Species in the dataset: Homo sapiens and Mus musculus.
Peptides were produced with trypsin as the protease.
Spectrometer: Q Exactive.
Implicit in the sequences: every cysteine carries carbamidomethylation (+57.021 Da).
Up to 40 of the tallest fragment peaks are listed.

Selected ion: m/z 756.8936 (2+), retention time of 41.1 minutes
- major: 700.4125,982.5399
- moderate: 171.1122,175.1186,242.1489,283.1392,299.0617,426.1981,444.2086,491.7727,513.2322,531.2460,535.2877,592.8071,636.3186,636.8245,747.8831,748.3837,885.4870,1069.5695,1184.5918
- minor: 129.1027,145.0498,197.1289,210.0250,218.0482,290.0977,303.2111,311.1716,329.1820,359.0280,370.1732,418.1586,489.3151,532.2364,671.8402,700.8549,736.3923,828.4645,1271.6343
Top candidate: LGASN(deam)SPGQPNSVKR (confidence 0.99)
Elemental formula: C62H105N21O23
Theoretical neutral mass: 1511.7692 Da
Error: +2.3 ppm
Backbone bonds with an ion: 11 of 14
Residues whose order the peaks leave open: L1-G2, P10-N11, S12-V13
Fragment ions: 175.1186 y(1); 303.2111 y(2); 489.3151 y(4); 700.4125 y(6); 828.4645 y(7); 885.4870 y(8); 982.5399 y(9); 491.7727 y(9)++; 1069.5695 y(10); 535.2877 y(10)++; 1184.5918 y(11); 592.8071 y(11)++; 1271.6343 y(12); 636.3186 y(12)++; 671.8402 y(13)++; 171.1122 b(2); 242.1489 b(3); 329.1820 b(4); 444.2086 b(5); 531.2460 b(6); 311.1716 b(4)-H2O; 426.1981 b(5)-H2O; 513.2322 b(6)-H2O; 747.8831 prec-H2O++; 748.3837 prec-NH3++; 283.1392 PGQ internal; 290.0977 SN(deam)S internal; 370.1732 SPGQ internal